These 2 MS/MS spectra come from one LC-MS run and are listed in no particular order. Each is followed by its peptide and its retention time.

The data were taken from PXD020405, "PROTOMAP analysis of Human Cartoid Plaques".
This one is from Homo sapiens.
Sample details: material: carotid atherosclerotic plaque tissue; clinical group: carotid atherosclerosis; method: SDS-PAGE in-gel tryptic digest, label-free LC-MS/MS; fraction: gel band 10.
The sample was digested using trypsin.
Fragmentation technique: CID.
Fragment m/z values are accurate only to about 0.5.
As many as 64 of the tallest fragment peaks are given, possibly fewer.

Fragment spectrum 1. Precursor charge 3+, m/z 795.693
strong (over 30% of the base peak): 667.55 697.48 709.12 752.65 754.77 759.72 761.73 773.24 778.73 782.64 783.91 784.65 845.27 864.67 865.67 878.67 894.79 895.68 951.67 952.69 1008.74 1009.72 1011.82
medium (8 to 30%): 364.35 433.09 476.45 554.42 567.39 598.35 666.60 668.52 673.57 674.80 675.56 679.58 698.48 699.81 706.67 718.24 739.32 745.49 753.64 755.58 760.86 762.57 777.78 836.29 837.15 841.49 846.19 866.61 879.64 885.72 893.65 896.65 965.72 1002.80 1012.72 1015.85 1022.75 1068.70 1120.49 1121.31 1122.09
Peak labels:
mz,ion
567.39,y4
666.60,y5 +V
864.67,y7 +PT
433.09,y7^2+
951.67,y8 +S
476.45,y8^2+
1022.75,y9 +A
773.24,y13^2+
845.27,y15^2+ +GS
894.79,y16^2+ +V
1011.82,y18^2+ +SM[Oxidation]
364.35,b3 +SYL
598.35,b5 +SM[Oxidation]
697.48,b6 +V
841.49,b8 +GS
718.24,b13^2+
761.73,b14^2+ +S
673.57,b12-H2O^2+
709.12,b13-H2O^2+
752.65,b14-H2O^2+
698.48,b6 13C
865.67,y7 13C
952.69,y8 13C
Putative peptide: SYLSM[Oxidation]VGSC[Propionamide]C[Carbamidomethyl]TSASPTVC[Carbamidomethyl]FLK
Certainty: good
Elution time: 111.5 minutes

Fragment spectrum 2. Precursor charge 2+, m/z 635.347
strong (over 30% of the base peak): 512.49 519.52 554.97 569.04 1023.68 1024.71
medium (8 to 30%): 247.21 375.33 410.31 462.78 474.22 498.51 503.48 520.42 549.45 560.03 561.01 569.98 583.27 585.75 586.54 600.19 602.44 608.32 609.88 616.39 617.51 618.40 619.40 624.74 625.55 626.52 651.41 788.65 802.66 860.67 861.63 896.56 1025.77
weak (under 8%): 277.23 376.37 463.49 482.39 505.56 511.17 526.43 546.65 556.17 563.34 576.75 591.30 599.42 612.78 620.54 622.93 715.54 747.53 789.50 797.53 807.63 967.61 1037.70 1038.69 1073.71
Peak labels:
mz,ion
247.21,y2 +LD
410.31,y3 +Y
651.41,y5 +QL
788.65,y6 +H
1073.71,y9 +TAI
482.39,b5
747.53,b7 +HQ
860.67,b8 +L
1023.68,b9 +Y
512.49,b9^2+
569.04,b10^2+ +L
861.63,b8 13C
1024.71,b9 13C
Putative peptide: VPTAIHQLYLD
Certainty: firm
Elution time: 96.0 minutes